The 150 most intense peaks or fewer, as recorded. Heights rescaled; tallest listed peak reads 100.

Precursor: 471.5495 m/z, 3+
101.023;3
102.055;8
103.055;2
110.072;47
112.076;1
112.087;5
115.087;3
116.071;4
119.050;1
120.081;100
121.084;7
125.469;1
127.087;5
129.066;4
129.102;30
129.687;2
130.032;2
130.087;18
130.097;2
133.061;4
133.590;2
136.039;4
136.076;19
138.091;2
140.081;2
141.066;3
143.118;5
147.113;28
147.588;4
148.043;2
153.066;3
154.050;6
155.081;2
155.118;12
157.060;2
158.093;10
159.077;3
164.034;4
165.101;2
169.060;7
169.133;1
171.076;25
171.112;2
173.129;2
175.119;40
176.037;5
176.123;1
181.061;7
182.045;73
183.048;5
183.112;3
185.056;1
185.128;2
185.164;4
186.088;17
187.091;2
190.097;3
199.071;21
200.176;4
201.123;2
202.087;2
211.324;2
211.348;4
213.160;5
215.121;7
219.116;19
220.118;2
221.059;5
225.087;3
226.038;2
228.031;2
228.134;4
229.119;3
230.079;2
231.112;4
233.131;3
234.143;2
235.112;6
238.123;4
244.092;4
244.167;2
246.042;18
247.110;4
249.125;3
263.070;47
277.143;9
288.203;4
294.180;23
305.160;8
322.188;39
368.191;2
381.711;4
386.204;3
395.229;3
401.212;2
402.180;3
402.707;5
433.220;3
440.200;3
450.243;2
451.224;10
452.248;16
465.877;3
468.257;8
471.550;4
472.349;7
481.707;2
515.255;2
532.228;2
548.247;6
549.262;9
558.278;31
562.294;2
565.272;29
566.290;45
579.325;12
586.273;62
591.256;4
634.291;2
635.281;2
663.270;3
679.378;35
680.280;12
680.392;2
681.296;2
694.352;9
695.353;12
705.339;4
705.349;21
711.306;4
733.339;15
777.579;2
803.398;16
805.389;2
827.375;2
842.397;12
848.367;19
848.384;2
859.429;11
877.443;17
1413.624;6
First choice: HRYEFN[Deamidated]NEFR
Match confidence: firm
Mods: deamidation on N6 | Precursor mass error: -0.2 ppm | Intensity explained: 38% | Bonds covered: 8 of 9 | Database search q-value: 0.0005 | Species: Bacillus subtilis | Observed mass: 1411.627 Da | Order not shown by the fragments: H1-R2
Assignments:
| m/z | ion |
|---|---|
| 120.081 | F immonium |
| 586.273 | b4 |
| 110.072 | H immonium |
| 175.119 | y1 |
| 322.188 | y2 |
| 558.278 | a4 |
| 565.272 | y4 |
| 705.349 | a5 |
| 848.367 | b6 |
| 136.076 | Y immonium |
| 733.339 | b5 |
| 158.093 | y1-NH3 |
| 277.143 | b2-NH3 |
| 305.160 | y2-NH3 |
| 102.055 | E immonium |
| 121.084 | F immonium iso1 |
| 548.247 | y4-NH3 |
| 112.087 | R-NH3 immonium |
| 471.550 | precursor+++ |
| 147.588 | b2++ |
| 229.119 | b3++ |
| 433.220 | y3-H2O |
| 465.877 | precursor-NH3+++ |
| 440.200 | b3-NH3 |
| 663.270 | y5-NH3 |
| 827.375 | y6 |
| 481.707 | b7++ |
| 176.123 | y1 iso1 |

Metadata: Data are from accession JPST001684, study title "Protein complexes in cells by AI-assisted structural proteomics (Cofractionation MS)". Organism: Bacillus subtilis subsp. subtilis str. 168. Sample conditions: strain: 168. The peptides come from proteins digested with trypsin. MS/MS acquired on Q Exactive.